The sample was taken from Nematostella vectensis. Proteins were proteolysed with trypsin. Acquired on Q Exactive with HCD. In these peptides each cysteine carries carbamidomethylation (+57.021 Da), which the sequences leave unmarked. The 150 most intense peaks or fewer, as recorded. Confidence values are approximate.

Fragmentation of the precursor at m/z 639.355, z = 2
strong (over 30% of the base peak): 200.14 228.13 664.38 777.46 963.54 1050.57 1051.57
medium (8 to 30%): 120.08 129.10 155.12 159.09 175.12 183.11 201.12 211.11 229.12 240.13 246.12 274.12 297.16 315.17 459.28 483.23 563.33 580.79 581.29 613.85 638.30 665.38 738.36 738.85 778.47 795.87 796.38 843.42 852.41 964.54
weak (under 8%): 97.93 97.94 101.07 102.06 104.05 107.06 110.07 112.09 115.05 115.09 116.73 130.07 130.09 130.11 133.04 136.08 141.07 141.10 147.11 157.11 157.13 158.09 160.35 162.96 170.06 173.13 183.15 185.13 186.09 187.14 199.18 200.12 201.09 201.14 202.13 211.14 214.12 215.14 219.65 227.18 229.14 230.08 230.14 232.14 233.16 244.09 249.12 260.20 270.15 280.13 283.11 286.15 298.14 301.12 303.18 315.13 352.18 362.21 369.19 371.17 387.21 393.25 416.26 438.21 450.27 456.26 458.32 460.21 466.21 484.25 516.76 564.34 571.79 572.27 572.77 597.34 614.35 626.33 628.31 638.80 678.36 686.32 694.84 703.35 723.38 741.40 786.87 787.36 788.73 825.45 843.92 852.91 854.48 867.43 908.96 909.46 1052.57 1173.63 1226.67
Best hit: NLSWITFLAGR - 0.99
Mods: none
Elemental formula: C60H92N16O15
Theoretical neutral mass: 1276.6928 Da
Intensity explained: 61%
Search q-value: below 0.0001
From protein: Aldehyde dehydrogenase domain-containing protein (NEMVEDRAFT_v1g170078, A7SFM8)
Residues: 454-464
Organism: Nematostella vectensis
Labelled peaks: 112.09 is Imm-R-NH3 | 120.08 is Imm-F | 157.11 is y1-H2O | 157.13 is internal LA-CO | 158.09 is y1-NH3 | 159.09 is Imm-W | 173.13 is internal LS-CO | 175.12 is y1 | 183.11 is internal LS-H2O | 185.13 is internal LA | 187.14 is internal IT-CO | 200.14 is a2 | 201.12 is internal LS | 201.14 is a2 iso1 | 202.13 is internal LS iso1 | 211.11 is b2-NH3 | 215.14 is internal IT | 228.13 is b2 | 229.14 is b2 iso1 | 232.14 is y2 | 246.12 is internal SW-CO | 249.12 is internal TF | 274.12 is internal SW | 286.15 is y3-NH3 | 297.16 is b3-H2O | 298.14 is b3-NH3 | 303.18 is y3 | 315.17 is b3 | 362.21 is internal ITF | 369.19 is internal LSW-H2O | 387.21 is internal LSW | 416.26 is y4 | 483.23 is b4-H2O | 563.33 is y5 | 564.34 is y5 iso1 | 664.38 is y6 | 665.38 is y6 iso1 | 777.46 is y7 | 778.47 is y7 iso1 | 963.54 is y8 | 964.54 is y8 iso1 | 1050.57 is y9 | 1051.57 is y9 iso1 | 1052.57 is y9 iso2